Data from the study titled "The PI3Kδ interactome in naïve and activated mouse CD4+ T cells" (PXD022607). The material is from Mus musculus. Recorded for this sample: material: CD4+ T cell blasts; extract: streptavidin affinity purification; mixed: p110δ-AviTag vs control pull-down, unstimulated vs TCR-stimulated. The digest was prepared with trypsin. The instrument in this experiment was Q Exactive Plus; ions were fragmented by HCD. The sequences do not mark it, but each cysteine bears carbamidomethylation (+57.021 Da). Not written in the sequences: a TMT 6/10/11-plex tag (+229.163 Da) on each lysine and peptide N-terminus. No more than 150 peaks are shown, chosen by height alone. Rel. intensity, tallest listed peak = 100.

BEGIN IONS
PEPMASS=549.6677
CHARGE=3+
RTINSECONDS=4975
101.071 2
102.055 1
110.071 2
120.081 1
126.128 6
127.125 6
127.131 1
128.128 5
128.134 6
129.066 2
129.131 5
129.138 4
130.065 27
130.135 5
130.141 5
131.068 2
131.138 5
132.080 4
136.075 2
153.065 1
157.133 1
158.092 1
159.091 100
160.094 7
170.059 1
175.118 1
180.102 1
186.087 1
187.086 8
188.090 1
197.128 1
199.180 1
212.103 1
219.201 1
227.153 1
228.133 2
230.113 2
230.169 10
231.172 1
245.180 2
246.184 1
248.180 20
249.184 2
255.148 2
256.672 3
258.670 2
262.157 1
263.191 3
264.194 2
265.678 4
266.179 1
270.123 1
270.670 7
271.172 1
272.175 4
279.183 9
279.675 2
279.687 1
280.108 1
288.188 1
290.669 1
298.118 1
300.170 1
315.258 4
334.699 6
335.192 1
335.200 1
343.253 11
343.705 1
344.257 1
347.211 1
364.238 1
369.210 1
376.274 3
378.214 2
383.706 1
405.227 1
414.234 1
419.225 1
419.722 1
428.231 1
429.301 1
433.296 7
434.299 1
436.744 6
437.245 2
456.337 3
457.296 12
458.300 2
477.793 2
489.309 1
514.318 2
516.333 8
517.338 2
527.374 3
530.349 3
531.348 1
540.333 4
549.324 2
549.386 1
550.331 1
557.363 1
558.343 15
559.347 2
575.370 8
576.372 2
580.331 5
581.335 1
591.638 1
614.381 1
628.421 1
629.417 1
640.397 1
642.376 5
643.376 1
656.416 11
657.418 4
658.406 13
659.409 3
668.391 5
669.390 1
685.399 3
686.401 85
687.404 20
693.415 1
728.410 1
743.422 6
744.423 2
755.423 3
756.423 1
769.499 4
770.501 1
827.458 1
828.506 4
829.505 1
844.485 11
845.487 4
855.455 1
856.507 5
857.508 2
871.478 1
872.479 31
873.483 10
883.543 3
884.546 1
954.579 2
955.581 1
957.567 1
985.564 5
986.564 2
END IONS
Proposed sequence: LLAELNAIM(ox)GK
ID confidence: 90%
Chemical formula: C68[13C]8H133N15[15N]2O20S | Theoretical neutral mass: 1645.9843 Da | Precursor error: -1.8 ppm | Matched intensity: 20% | Cleavages seen: 10 of 10 | Protein match: MORC family CW-type zinc finger protein 3 (Morc3, F7BJB9) | Protein's organism: Mus musculus | Residues the ladder does not order: none
Peaks accounted for: 102.055 (E immonium), 126.128 (reporter ion), 127.125 (reporter ion), 127.131 (reporter ion), 128.128 (reporter ion), 128.134 (reporter ion), 129.131 (reporter ion), 129.138 (reporter ion), 130.135 (reporter ion), 130.141 (reporter ion), 131.138 (reporter ion), 230.169 (tag ion), 231.172 (tag ion iso1), 258.670 (y3-64^2+), 290.669 (y3^2+), 315.258 (a1), 343.253 (b1), 344.257 (b1 iso1), 347.211 (y4^2+), 376.274 (y1), 433.296 (y2), 434.299 (y2 iso1), 456.337 (b2), 516.333 (y3-64), 517.338 (y3-64 iso1), 527.374 (b3), 580.331 (y3), 581.335 (y3 iso1), 628.421 (a4), 629.417 (y4-64), 656.416 (b4), 657.418 (b4 iso1), 693.415 (y4), 769.499 (b5), 770.501 (b5 iso1), 883.543 (b6), 884.546 (b6 iso1), 954.579 (b7), 955.581 (b7 iso1)